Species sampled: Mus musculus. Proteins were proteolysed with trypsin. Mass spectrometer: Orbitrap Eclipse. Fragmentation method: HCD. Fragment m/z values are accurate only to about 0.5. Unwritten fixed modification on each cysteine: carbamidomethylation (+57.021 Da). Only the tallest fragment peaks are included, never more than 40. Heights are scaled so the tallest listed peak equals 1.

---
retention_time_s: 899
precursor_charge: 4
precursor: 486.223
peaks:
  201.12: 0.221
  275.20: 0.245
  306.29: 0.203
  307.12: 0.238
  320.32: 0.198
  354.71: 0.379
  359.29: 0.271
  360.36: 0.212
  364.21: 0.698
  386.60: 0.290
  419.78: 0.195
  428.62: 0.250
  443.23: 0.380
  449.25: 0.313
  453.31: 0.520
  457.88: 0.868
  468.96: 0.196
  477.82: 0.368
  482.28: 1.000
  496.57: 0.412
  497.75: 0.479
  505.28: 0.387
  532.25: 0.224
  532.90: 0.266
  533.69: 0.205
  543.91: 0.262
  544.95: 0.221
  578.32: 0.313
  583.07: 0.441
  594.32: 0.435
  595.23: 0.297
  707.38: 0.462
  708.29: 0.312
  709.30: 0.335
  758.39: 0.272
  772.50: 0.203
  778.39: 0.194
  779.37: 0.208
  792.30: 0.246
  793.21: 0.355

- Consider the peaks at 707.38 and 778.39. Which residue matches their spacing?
  Measured gap 71.01 versus residue mass 71.04: a match to alanine (A).

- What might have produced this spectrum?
  YREEEATAAEDTADDKK, 0.99

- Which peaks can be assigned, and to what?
  275.20 y2, 320.32 b2, 449.25 b3, 496.57 y9++, 505.28 y4, 532.25 y10++, 578.32 b4, 583.07 y11++, 707.38 b5, 778.39 b6, 792.30 y7